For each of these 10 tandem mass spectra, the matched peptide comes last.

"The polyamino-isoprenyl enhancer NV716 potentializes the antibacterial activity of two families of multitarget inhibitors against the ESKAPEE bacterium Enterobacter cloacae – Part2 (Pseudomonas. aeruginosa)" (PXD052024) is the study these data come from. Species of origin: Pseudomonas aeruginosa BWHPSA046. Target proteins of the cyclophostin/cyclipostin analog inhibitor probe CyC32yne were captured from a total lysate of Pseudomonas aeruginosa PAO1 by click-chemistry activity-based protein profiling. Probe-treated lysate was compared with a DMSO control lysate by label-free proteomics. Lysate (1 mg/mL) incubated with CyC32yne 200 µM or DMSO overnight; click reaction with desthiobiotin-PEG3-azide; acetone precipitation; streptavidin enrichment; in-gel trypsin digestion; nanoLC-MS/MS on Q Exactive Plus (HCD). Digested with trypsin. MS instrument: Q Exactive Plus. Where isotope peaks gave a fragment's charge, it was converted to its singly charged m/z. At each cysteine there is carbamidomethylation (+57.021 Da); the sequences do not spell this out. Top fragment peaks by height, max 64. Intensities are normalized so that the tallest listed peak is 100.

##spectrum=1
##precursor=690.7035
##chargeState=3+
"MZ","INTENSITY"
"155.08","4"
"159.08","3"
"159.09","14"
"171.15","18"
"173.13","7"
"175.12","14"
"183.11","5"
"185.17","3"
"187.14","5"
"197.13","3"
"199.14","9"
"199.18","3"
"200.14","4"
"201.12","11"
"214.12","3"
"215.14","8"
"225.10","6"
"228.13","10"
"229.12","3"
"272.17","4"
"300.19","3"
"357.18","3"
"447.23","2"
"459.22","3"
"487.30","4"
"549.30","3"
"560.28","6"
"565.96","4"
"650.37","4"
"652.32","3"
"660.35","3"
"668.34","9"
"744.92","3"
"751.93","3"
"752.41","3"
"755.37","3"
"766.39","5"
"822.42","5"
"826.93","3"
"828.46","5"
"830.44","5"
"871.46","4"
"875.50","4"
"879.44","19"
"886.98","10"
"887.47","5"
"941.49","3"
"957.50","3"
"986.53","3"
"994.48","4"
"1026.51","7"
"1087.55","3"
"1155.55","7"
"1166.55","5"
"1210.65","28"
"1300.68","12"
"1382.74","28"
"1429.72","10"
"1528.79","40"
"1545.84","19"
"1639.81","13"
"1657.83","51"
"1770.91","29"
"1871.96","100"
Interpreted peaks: 159.09 (W immonium); 171.15 (a2); 173.13 (internal VT-CO); 175.12 (y1); 183.11 (internal VT-H2O); 187.14 (internal TL-CO); 197.13 (internal TL-H2O); 199.14 (b2); 201.12 (internal VT); 215.14 (internal TL); 229.12 (internal EV); 300.19 (b3); 487.30 (y4); 1087.55 (y9); 1300.68 (y11); 1429.72 (y12); 1528.79 (y13); 1639.81 (y14-H2O); 1657.83 (y14); 1770.91 (y15); 1871.96 (y16)
Top candidate: VVTLEVEGRPWSTEQLAR
Estimated confidence: 99%
Runners-up: none
Mods: none
Chemical formula: C91H148N26O29
Error: -0.9 ppm
Share of listed intensity explained: 58%
Source protein: Ribosomal RNA large subunit methyltransferase H (rlmH, Q9HX23)

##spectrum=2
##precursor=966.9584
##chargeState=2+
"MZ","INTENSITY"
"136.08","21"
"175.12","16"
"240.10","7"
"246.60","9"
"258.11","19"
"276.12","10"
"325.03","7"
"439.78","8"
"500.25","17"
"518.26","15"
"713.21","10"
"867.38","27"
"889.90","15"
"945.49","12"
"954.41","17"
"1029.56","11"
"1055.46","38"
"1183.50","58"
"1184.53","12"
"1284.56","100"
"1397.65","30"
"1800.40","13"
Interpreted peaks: 175.12 (y1); 258.11 (b3-H2O); 276.12 (b3); 518.26 (b5-H2O); 867.38 (y8); 954.41 (y9); 1055.46 (y10); 1183.50 (y12); 1284.56 (y13); 1397.65 (y14)
Top candidate: SSTLFITGATSGFGEACAR
Estimated confidence: 90%
Runners-up: none
Mods: only the fixed ones
Chemical formula: C82H129N23O29S
Error: -1.3 ppm
Share of listed intensity explained: 70%

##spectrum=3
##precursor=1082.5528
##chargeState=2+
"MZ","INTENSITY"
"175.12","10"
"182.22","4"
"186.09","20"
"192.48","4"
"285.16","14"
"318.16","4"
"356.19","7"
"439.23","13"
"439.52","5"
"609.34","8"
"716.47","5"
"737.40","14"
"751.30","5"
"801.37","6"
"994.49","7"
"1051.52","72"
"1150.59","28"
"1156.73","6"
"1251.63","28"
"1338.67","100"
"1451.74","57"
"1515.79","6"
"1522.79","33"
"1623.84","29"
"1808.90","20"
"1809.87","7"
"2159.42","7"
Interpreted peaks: 175.12 (y1); 186.09 (b2); 285.16 (b3); 356.19 (b4); 439.23 (y3); 609.34 (y5); 737.40 (y7); 994.49 (y9); 1051.52 (y10); 1150.59 (y11); 1251.63 (y12); 1338.67 (y13); 1451.74 (y14); 1522.79 (y15); 1623.84 (y16); 1808.90 (y18); 1809.87 (b20-NH3)
Top candidate: GQVAGQTALSTVGQEGAGLTYR
Estimated confidence: 99%
Runners-up: none
Mods: none
Chemical formula: C91H150N28O33
Error: -0.4 ppm
Share of listed intensity explained: 90%

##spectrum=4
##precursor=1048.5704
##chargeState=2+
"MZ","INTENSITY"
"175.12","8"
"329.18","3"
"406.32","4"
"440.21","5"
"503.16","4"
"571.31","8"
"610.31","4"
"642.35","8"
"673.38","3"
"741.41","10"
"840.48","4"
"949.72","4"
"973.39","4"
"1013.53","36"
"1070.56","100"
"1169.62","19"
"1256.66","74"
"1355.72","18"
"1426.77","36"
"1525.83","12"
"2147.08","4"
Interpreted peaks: 175.12 (y1); 329.18 (b4); 440.21 (b5-H2O); 571.31 (b6); 741.41 (b8); 840.48 (b9); 1013.53 (y9); 1070.56 (y10); 1169.62 (y11); 1256.66 (y12); 1355.72 (y13); 1426.77 (y14); 1525.83 (y15)
Top candidate: GVATEIVAVSVGPTAAQEQLR
Estimated confidence: 99%
Runners-up: none
Mods: none
Chemical formula: C90H154N26O31
Error: -0.5 ppm
Share of listed intensity explained: 90%
Source protein: Electron transfer flavoprotein subunit beta (etfB, Q9HZP6)

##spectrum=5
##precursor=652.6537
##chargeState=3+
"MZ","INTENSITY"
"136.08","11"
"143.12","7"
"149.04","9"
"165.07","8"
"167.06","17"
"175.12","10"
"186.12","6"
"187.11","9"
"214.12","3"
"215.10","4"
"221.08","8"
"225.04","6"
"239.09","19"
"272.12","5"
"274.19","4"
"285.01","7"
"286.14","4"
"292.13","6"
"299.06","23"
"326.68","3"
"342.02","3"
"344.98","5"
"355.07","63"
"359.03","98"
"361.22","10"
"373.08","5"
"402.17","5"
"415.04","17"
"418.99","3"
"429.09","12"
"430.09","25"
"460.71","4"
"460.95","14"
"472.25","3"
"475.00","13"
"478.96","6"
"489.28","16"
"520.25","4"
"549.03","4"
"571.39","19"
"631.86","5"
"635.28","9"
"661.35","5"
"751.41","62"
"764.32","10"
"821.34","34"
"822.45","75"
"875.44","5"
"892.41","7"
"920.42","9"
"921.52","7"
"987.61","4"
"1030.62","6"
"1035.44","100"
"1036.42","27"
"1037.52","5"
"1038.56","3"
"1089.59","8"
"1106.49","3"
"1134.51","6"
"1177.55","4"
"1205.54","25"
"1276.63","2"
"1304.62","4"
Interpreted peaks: 136.08 (Y immonium); 175.12 (y1); 187.11 (internal SV); 215.10 (internal VD); 272.12 (internal GVD); 274.19 (y2); 286.14 (internal EGV); 292.13 (internal YQ); 326.68 (y5^2); 361.22 (y3); 402.17 (b7-H2O^2); 460.71 (b8^2); 472.25 (y4-NH3); 489.28 (y4); 520.25 (b4); 635.28 (b5); 661.35 (y12^2); 751.41 (y6); 764.32 (b6); 821.34 (b7); 822.45 (y7); 892.41 (a8); 920.42 (b8); 921.52 (y8); 1035.44 (b9); 1134.51 (b10); 1177.55 (a11); 1205.54 (b11); 1304.62 (b12)
Top candidate: ARYEDEGVDVAVYQSVR
Estimated confidence: 99%
Runners-up: none
Mods: none
Chemical formula: C84H130N24O30
Error: +0.4 ppm
Share of listed intensity explained: 49%
Source protein: Glycine--tRNA ligase beta subunit (glyS, Q9I7B8)

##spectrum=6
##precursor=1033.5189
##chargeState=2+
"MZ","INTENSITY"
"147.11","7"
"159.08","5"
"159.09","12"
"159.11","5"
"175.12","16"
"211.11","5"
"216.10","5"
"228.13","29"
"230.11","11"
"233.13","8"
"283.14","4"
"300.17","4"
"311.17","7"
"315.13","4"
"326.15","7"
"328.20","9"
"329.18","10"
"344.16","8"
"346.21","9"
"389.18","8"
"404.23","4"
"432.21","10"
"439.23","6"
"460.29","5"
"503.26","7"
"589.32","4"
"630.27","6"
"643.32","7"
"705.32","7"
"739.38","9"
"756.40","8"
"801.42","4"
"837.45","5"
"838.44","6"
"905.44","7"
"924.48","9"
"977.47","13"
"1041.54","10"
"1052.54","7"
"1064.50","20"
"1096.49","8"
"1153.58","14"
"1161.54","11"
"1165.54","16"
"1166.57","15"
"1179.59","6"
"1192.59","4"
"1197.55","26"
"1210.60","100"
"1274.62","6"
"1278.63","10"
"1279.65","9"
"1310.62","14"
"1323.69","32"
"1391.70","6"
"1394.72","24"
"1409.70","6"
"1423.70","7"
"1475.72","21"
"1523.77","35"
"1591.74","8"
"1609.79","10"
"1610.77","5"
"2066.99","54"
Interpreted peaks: 175.12 (y1); 460.29 (y4); 837.45 (y7); 924.48 (y8); 1052.54 (y9); 1153.58 (y10); 1192.59 (y11-H2O); 1210.60 (y11); 1323.69 (y12); 1394.72 (y13); 1523.77 (y14)
Top candidate: GVDASIEALGTQSTFETALR
Estimated confidence: 98%
Runners-up: none
Mods: none
Chemical formula: C88H144N24O33
Error: -4.6 ppm
Share of listed intensity explained: 32%

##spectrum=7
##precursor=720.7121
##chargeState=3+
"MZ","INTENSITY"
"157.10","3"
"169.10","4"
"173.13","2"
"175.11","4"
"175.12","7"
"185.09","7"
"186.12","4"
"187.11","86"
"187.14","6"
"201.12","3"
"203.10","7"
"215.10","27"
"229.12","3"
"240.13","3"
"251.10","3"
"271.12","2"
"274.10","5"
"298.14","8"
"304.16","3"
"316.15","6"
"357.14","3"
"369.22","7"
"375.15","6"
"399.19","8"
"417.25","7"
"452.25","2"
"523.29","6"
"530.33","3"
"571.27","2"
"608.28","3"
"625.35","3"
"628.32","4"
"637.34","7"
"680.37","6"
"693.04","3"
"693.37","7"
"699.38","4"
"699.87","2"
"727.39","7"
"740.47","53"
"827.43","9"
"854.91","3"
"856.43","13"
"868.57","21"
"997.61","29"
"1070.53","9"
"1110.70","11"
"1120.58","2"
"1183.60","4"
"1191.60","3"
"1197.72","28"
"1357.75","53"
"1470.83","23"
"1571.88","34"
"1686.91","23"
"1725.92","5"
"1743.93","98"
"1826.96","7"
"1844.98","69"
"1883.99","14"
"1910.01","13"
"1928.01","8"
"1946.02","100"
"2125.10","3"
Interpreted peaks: 173.13 (internal VT-CO); 175.12 (y1); 185.09 (internal TT-H2O); 187.11 (a2); 201.12 (internal VT); 203.10 (internal TT); 215.10 (b2); 274.10 (internal TGD); 298.14 (b3-H2O); 304.16 (y2); 316.15 (b3); 375.15 (internal TTGD); 399.19 (b4-H2O); 417.25 (y3); 530.33 (y4); 740.47 (y6); 868.57 (y7); 997.61 (y8); 1110.70 (y9); 1197.72 (y10); 1357.75 (y11); 1470.83 (y12); 1571.88 (y13); 1686.91 (y14); 1725.92 (y15-H2O); 1743.93 (y15); 1826.96 (y16-H2O); 1844.98 (y16); 1928.01 (y17-H2O); 1946.02 (y17)
Top candidate: DVTTGDTLCSIEKPIILER
Estimated confidence: 99%
Runners-up: none
Mods: only the fixed ones
Chemical formula: C92H158N24O33S
Error: +0.0 ppm
Share of listed intensity explained: 82%
Source protein: Elongation factor G 1 (fusA, Q9HWD2)

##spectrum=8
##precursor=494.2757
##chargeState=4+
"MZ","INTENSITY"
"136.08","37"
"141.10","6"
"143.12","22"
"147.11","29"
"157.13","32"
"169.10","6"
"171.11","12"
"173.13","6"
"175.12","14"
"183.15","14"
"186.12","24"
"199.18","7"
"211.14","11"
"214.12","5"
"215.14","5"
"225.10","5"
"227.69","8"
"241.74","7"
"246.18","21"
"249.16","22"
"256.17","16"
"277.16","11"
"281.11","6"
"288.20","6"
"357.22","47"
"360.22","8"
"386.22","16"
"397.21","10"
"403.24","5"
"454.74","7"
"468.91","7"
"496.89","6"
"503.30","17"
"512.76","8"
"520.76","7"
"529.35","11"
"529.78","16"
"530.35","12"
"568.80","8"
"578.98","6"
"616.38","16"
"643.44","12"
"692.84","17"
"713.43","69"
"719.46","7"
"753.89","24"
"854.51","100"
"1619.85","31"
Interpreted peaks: 143.12 (a2); 147.11 (y1); 171.11 (b2); 246.18 (y2); 256.17 (internal AAI); 360.22 (y3); 692.84 (b13-H2O^2); 719.46 (y6); 753.89 (y13^2); 1619.85 (y14)
Top candidate: VAAIIASHEHPEFIVNVK
Estimated confidence: 90%
Runners-up: none
Mods: none
Chemical formula: C91H144N24O25
Error: +0.1 ppm
Share of listed intensity explained: 23%
Source protein: Nitrite reductase (nirS, P24474)

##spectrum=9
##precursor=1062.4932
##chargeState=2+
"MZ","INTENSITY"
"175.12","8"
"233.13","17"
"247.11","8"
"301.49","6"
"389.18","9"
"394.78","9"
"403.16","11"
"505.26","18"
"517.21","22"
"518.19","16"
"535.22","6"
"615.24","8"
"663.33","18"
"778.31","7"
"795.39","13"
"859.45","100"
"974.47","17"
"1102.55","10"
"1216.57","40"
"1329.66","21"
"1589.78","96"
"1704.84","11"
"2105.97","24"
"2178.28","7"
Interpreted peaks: 175.12 (y1); 403.16 (b3-NH3); 505.26 (y4); 517.21 (b4-H2O); 518.19 (b4-NH3); 535.22 (b4); 615.24 (b5-NH3); 663.33 (y6); 778.31 (b6-NH3); 795.39 (y14^2); 859.45 (y8); 974.47 (y9); 1216.57 (y11); 1329.66 (y12); 1589.78 (y14)
Top candidate: QYQDPYLNQDPVSAGCLR
Estimated confidence: 99%
Runners-up: none
Mods: only the fixed ones
Chemical formula: C91H138N26O31S
Error: -1.1 ppm
Share of listed intensity explained: 80%

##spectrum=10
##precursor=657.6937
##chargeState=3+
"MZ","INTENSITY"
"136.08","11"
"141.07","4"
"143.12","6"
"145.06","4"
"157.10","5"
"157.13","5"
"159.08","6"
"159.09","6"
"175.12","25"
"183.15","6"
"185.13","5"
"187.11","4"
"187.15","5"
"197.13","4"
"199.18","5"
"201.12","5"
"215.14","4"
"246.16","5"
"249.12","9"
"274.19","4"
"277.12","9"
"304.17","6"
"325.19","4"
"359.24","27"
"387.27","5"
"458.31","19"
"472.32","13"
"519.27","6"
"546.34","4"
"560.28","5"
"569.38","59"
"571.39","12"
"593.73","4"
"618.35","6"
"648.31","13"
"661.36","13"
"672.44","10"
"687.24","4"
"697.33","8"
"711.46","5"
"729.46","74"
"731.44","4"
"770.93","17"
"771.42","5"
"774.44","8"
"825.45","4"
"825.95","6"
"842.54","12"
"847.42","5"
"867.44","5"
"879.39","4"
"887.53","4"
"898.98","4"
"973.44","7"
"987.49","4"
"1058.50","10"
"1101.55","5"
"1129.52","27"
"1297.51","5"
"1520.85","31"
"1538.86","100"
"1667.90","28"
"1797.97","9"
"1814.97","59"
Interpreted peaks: 141.07 (internal GT-H2O); 157.10 (b2); 157.13 (internal AI-CO); 159.08 (internal GT); 175.12 (y1); 185.13 (internal AI); 187.15 (internal TL-CO); 197.13 (internal TL-H2O); 215.14 (internal TL); 249.12 (internal FE-CO); 274.19 (y2); 277.12 (internal FE); 304.17 (b3); 387.27 (y3); 458.31 (y4); 571.39 (y5); 672.44 (y6); 711.46 (y7-H2O); 729.46 (y7); 825.45 (y16-H2O^2); 825.95 (y16-NH3^2); 842.54 (y8); 898.98 (b18^2); 1058.50 (b10); 1129.52 (b11); 1520.85 (y15-H2O); 1538.86 (y15); 1667.90 (y16); 1814.97 (y17)
Top candidate: GVFEPERGDAAIGTLALVR
Estimated confidence: 99%
Runners-up: none
Mods: none
Chemical formula: C87H143N25O27
Error: +0.4 ppm
Share of listed intensity explained: 62%
Source protein: Nitronate monooxygenase (nmoA, Q9HWH9)